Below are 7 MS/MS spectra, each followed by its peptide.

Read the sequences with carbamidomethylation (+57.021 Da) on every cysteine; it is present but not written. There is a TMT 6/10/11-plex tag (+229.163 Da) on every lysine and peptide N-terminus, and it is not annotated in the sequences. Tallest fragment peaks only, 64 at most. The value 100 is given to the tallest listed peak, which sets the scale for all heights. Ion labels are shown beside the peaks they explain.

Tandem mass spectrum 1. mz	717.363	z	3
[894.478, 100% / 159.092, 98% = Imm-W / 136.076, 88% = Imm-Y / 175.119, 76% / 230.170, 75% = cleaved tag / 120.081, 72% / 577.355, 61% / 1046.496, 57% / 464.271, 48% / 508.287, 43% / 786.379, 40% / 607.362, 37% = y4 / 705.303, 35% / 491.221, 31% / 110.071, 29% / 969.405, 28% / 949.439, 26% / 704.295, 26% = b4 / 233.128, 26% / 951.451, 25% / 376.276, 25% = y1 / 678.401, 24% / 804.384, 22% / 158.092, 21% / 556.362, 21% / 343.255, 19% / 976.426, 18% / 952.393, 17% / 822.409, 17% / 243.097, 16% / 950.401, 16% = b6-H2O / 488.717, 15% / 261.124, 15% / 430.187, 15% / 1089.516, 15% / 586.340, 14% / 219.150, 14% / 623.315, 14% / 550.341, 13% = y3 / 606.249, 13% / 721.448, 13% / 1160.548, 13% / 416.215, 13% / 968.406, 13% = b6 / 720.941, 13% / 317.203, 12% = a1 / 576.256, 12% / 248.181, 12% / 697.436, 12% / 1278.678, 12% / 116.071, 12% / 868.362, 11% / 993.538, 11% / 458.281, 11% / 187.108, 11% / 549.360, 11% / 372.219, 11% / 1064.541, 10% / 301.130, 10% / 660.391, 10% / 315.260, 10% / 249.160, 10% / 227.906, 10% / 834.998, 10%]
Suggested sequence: DEDDYTWLYIGSSK 90%
Theoretical neutral mass: 2149.0621 Da; Measured neutral mass: 2149.067 Da

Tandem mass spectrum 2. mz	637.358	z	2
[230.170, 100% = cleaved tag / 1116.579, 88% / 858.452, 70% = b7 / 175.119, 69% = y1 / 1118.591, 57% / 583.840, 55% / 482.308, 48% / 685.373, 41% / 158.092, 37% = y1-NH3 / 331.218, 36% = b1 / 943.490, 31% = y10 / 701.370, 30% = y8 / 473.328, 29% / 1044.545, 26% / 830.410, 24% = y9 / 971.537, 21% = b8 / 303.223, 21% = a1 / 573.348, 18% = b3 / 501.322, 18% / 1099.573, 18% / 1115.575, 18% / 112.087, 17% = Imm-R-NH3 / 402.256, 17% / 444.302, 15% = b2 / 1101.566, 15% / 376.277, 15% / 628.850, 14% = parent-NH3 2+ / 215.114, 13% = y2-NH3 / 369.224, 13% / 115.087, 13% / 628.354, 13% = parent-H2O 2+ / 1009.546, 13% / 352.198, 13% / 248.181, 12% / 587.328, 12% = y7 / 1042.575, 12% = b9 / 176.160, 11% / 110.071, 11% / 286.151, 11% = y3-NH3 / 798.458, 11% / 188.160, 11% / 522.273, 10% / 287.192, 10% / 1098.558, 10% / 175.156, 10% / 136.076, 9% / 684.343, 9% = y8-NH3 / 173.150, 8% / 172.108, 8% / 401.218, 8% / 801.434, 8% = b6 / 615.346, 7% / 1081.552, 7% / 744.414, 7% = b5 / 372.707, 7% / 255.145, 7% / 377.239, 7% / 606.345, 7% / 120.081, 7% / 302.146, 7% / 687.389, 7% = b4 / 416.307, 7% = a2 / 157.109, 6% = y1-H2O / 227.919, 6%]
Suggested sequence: TLENGGGLAGR 99%
Theoretical neutral mass: 1272.6989 Da; Measured neutral mass: 1272.701 Da

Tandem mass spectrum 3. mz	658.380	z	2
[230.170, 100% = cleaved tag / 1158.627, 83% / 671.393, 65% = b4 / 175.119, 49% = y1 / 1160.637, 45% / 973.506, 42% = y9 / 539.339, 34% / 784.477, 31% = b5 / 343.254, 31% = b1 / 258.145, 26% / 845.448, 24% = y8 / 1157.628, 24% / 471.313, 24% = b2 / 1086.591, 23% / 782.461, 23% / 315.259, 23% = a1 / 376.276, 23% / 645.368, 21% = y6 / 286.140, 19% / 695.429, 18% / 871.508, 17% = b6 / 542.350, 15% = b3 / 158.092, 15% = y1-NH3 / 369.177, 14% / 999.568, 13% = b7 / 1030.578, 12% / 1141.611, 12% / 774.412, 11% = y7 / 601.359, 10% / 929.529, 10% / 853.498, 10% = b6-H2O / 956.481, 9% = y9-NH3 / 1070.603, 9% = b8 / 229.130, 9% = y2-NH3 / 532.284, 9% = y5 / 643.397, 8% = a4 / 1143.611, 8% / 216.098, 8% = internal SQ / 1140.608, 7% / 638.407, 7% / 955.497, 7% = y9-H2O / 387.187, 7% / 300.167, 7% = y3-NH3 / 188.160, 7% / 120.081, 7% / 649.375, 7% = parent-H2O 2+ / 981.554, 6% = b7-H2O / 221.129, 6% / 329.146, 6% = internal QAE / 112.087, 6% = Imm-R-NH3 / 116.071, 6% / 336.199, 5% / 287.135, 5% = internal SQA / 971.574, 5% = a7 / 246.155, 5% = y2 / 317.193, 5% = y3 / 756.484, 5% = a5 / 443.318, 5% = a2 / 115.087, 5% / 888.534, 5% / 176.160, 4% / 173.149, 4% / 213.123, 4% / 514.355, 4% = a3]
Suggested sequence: LQAEISQAAR 99%
Theoretical neutral mass: 1314.7459 Da; Measured neutral mass: 1314.745 Da

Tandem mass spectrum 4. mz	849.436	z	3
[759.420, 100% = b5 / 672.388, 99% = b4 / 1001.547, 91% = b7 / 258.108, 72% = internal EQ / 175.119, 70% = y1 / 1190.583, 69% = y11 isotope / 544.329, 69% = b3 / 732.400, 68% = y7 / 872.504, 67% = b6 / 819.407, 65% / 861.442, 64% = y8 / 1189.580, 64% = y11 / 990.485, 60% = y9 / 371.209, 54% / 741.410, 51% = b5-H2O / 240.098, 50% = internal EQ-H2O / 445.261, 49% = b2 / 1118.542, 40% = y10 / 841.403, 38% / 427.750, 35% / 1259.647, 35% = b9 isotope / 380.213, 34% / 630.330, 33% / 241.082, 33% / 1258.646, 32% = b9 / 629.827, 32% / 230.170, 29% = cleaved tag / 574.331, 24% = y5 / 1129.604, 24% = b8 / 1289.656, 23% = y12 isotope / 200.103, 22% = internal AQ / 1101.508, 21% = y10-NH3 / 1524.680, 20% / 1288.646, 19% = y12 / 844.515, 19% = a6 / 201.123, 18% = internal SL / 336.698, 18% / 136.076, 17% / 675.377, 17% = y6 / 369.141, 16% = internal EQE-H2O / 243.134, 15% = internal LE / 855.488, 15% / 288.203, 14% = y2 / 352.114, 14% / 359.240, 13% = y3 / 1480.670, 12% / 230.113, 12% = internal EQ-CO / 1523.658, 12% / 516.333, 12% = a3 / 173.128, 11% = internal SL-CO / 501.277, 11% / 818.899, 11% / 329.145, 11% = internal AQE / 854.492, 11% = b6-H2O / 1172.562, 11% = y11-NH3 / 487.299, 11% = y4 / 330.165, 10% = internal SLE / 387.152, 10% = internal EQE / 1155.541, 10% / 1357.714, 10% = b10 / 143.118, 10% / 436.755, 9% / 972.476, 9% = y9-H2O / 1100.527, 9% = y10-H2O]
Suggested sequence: SQVQSLEQEVAQEEGTSQALR 99%
Theoretical neutral mass: 2545.2823 Da; Measured neutral mass: 2545.286 Da

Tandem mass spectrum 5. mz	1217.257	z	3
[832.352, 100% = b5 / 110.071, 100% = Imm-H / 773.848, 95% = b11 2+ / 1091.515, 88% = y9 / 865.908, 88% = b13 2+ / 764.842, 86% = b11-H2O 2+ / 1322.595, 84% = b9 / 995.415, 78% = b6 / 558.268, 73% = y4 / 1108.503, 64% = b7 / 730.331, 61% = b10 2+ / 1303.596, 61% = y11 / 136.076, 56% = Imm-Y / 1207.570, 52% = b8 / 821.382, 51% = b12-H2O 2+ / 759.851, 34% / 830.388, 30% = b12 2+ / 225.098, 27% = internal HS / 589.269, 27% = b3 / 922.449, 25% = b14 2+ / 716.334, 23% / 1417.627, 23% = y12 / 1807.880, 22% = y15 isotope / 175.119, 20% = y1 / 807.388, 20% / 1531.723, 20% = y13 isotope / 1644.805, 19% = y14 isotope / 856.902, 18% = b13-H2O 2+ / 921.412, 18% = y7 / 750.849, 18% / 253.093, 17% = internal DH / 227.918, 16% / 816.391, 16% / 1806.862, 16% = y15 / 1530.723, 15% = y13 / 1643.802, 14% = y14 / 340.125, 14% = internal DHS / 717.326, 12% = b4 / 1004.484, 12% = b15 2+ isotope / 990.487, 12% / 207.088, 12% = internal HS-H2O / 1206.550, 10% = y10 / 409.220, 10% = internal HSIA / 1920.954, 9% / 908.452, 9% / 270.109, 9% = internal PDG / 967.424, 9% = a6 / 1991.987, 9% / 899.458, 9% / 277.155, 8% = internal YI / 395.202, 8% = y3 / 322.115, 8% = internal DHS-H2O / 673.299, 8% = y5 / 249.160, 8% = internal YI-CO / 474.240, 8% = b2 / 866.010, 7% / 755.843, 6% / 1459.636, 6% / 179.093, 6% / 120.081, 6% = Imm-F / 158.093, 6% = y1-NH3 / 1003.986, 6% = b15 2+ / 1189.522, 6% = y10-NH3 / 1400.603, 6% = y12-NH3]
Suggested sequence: DEDQDYIVDHSIAIYLLNPDGLFTDYYGR 99%
Theoretical neutral mass: 3648.7463 Da; Measured neutral mass: 3648.749 Da

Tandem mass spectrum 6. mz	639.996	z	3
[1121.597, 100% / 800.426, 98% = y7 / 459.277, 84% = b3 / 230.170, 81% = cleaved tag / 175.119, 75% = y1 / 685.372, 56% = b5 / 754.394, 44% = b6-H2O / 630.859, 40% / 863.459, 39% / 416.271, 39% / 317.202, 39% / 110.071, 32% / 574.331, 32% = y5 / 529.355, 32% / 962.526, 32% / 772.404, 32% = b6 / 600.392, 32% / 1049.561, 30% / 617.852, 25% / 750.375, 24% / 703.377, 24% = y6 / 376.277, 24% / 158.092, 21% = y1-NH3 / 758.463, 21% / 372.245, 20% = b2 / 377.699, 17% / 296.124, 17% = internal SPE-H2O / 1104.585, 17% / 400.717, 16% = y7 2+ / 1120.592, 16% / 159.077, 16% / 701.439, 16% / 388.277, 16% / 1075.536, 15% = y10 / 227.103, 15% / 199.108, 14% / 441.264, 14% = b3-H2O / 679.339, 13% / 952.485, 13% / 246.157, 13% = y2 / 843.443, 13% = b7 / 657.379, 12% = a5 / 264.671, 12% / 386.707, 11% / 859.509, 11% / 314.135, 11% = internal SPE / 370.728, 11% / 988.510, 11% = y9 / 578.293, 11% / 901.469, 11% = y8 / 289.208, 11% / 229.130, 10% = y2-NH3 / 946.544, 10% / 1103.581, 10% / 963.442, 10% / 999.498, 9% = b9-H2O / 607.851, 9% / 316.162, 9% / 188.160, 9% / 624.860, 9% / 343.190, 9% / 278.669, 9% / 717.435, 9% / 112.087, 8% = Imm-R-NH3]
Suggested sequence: AASPESASSTPESLQAR 99%
Theoretical neutral mass: 1916.9642 Da; Measured neutral mass: 1916.966 Da

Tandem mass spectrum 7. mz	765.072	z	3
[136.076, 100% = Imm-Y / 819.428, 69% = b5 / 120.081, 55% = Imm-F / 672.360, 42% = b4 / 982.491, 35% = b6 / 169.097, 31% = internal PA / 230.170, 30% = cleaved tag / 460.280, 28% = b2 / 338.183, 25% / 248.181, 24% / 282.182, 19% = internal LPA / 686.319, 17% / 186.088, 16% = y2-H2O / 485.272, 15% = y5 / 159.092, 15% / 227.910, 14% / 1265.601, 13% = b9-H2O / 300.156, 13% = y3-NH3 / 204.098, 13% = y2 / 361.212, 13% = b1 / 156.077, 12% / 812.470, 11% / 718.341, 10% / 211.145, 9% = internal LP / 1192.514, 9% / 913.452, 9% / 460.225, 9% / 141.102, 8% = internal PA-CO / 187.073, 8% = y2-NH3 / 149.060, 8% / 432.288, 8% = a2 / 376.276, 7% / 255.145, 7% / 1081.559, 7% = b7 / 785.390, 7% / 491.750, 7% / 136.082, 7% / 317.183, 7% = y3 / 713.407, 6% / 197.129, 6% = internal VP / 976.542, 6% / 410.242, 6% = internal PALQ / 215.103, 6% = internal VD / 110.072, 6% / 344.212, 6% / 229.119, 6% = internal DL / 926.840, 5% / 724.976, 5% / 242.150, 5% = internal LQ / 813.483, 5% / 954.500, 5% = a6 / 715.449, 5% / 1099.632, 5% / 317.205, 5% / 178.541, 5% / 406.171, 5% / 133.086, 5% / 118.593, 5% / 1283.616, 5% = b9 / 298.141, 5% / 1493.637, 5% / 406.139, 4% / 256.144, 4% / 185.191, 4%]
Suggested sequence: MVPDFYVDSIADLLPALQG 99%
Theoretical neutral mass: 2292.1915 Da; Measured neutral mass: 2292.194 Da

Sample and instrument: Species: Homo sapiens. Sample details: strain: HEK293; material: cell lysate; treatment: anti-myc co-immunoprecipitation (PMP22 bait); extract: anti-myc immunoprecipitate; method: TMT 6-plex, MudPIT LC-MS/MS. The digest was prepared with trypsin. Fragmentation = HCD.